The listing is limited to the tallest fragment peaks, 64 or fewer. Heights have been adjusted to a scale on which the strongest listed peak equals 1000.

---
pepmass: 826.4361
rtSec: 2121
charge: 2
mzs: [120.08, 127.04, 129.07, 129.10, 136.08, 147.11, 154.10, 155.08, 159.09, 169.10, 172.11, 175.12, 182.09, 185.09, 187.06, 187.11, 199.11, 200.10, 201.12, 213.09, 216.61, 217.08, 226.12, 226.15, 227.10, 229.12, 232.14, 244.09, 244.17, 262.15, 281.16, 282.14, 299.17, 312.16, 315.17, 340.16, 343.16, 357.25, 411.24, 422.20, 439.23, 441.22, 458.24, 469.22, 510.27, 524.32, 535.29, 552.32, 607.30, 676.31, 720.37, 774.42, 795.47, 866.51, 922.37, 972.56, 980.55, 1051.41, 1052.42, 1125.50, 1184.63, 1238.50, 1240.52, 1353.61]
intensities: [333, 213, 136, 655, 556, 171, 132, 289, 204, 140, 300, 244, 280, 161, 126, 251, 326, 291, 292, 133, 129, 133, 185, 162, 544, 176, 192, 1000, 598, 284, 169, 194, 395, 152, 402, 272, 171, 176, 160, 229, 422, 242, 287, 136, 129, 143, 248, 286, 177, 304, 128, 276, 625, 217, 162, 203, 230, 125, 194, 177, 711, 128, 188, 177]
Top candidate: AGDVTDLNAPAGNVLPK 99%
PTMs: none
Chemical formula: C71H118N20O25
Share of listed intensity explained: 27%
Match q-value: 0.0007
Protein: Glycylpeptide N-tetradecanoyltransferase (AA0117_g12499, A0A177E3Y5)
Protein positions: 73-89
Precursor neutral mass: 1650.858 Da
Residues the ladder does not order: A1-G2, T5-L7, P10-V14
Fragment assignments:
129.07: b2
129.10: y1-H2O
147.11: y1
226.15: y2-H2O
244.09: b3
244.17: y2
315.17: a4
343.16: b4
357.25: y3
795.47: y8
866.51: y9
980.55: y10

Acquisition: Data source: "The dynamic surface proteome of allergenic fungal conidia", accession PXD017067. Conditions of this sample: organism: Alternaria alternata; material: resting conidia. The proteins underwent trypsin digestion. The spectra were recorded on Q Exactive.